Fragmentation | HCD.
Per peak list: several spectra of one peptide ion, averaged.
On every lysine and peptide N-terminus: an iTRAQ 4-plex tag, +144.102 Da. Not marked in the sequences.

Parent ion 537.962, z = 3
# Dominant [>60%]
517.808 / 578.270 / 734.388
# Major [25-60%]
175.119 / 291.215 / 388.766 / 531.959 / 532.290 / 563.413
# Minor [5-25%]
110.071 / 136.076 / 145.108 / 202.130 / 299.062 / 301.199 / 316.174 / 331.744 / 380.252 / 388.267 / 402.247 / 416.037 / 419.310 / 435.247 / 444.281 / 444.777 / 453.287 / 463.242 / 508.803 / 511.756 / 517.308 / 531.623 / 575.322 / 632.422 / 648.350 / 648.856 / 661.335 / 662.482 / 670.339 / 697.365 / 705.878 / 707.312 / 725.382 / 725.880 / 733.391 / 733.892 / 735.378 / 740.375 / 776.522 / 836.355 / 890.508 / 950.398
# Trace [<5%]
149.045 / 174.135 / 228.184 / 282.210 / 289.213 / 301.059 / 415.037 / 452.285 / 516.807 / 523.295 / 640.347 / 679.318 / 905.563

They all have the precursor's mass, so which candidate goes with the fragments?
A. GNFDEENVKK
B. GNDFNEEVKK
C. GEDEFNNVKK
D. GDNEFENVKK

Option A, GNFDEENVKK. Count the b and y ions that match: 21 for A, 13 for B, 12 for C and 16 for D.

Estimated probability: 99%
Fragment annotation:
145.108 cleaved tag
174.135 a1
202.130 b1
282.210 y2 2+
291.215 y1
316.174 b2
331.744 y3 2+
380.252 y4-NH3 2+
388.766 y4 2+
435.247 a3
444.281 y5-H2O 2+
444.777 y5-NH3 2+
453.287 y5 2+
463.242 b3
508.803 y6-H2O 2+
517.808 y6 2+
531.959 precursor-H2O 3+
532.290 precursor-NH3 3+
563.413 y2
575.322 y7 2+
578.270 b4
640.347 y8-NH3 2+
648.856 y8 2+
661.335 b9 2+
662.482 y3
679.318 a5
697.365 y9-NH3 2+
705.878 y9 2+
707.312 b5
776.522 y4
836.355 b6
905.563 y5
950.398 b7